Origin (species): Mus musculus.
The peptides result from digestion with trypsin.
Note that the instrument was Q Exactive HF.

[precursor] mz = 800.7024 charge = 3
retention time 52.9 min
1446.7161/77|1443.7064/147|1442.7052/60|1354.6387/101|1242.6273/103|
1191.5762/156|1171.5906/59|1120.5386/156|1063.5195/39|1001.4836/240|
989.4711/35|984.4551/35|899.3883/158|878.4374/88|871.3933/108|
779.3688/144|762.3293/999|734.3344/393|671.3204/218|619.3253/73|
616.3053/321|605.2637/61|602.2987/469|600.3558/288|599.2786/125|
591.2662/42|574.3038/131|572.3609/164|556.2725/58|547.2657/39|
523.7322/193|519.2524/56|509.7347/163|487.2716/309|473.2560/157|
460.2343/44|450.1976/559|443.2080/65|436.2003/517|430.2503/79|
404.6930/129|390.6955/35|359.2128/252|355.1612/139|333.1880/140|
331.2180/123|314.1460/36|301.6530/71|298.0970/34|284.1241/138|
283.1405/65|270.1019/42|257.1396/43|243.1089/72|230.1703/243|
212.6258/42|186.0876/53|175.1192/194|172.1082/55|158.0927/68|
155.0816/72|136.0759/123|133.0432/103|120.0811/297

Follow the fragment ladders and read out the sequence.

Given a precursor m/z of 800.7024 and a charge of 3+, the neutral mass equals 2399.085 Da.

From the C-terminus, the y series, with water plus one proton (19.018) as its origin:
y1 175.1192: +156.1014 = R
y3 333.1880: +158.0688 = a gap, perhaps A + S, or G + T
y 519.2524: +186.0644 = a gap, perhaps W, or A + D, or E + G
y 616.3053: +97.0529 = P
y 779.3688: +163.0635 = Y
y 878.4374: +99.0686 = V
y 1063.5195: +185.0821 = a gap, perhaps A + N, or G + Q
y 1120.5386: +57.0191 = G
y 1191.5762: +71.0376 = A
y 1354.6387: +163.0625 = Y
Remainder from the last y ion to MH+: 1045.45 = a gap, not read here

b series (read from the N-terminus; start 1.007, a proton):
b1 359.2128: +358.2055 = E with the terminal +229.16
b2 473.2560: +114.0432 = N
b3 602.2987: +129.0427 = E
b4 762.3293: +160.0306 = C(+57.02)
b5 899.3883: +137.0590 = H

b 899.3883 plus y 1354.6387 differs from the neutral mass plus two protons by 147.07 = F

Together the steps give [+229.1629]-ENEC[+57.0215]HFYAG<185.0821>VYP<186.0644><158.0688>R, with each open stretch written as its mass.

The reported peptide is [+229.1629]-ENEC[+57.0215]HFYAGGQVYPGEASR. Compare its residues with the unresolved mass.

Gap 185.0821 -> GQ (185.080)
Gap 186.0644 -> GE (186.064)
Gap 158.0688 -> AS (158.069)
Its calculated mass is 2399.080 Da, and the precursor gives 2399.085.

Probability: 0.99
Fragment ions:
- y_1, 175.12
- y_3, 333.19
- y_5, 519.25
- y_6, 616.31
- y_7, 779.37
- y_8, 878.44
- y_10, 1063.52
- y_11, 1120.54
- y_12, 1191.58
- y_13, 1354.64
- b_1, 359.21
- b_2, 473.26
- b_3, 602.30
- b_4, 762.33
- b_5, 899.39
- b_5++, 450.20
- b_6++, 523.73
- b_7++, 605.26
- y_1-NH3, 158.09
- y_6-NH3, 599.28
- y_9-NH3, 989.47
- a_1, 331.22
- a_3, 574.30
- a_4, 734.33
- a_5, 871.39
- internal PG, 155.08
- internal GQ, 186.09
- internal GGQ, 243.11
- internal C[+57.0215]H-CO, 270.10
- internal PGE, 284.12
- internal C[+57.0215]H, 298.10
- internal AGGQ, 314.15
- internal PGEA, 355.16
- Imm-F, 120.08
- Imm-C(cam), 133.04
- Imm-Y, 136.08
- intact tag, 230.17